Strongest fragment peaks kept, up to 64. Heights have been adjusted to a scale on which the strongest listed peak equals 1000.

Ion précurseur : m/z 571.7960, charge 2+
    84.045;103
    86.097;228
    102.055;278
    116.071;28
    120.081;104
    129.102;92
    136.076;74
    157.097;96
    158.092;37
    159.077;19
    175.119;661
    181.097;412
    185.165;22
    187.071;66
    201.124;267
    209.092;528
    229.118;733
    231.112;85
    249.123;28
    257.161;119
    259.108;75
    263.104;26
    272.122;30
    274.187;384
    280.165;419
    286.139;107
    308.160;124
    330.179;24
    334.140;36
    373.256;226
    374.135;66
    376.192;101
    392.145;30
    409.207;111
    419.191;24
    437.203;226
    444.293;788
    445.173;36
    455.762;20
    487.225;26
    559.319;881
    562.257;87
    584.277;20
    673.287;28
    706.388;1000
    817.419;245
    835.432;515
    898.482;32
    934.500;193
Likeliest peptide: (pyro)-QPVEFDAVVR (confidence 99%)
Matched intensity: 89% | Cleavages seen: 8 of 9 | Observed mass: 1141.577 Da
Assignments: a_1 (84.045), Imm-E (102.055), Imm-F (120.081), y_1-NH3 (158.092), internal DA-CO (159.077), y_1 (175.119), a_2 (181.097), internal DA (187.071), internal VE-CO (201.124), b_2 (209.092), internal VE (229.118), y_2-NH3 (257.161), internal FD (263.104), y_2 (274.187), y_5^2 (280.165), internal DAV (286.139), b_3 (308.160), internal FDA (334.140), y_3 (373.256), internal EFD-H2O (374.135), internal EFD (392.145), a_4 (409.207), b_4-H2O (419.191), b_4 (437.203), y_4 (444.293), y_5 (559.319), b_5 (584.277), y_6 (706.388), y_7-H2O (817.419), y_7 (835.432), y_8 (934.500)

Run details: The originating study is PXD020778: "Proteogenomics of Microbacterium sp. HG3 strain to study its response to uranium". Biological source: Microbacterium sp. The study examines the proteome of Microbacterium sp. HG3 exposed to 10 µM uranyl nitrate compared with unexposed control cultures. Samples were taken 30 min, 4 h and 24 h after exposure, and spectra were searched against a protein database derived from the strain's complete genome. Enzyme used for proteolysis: trypsin. Source instrument: Q Exactive HF.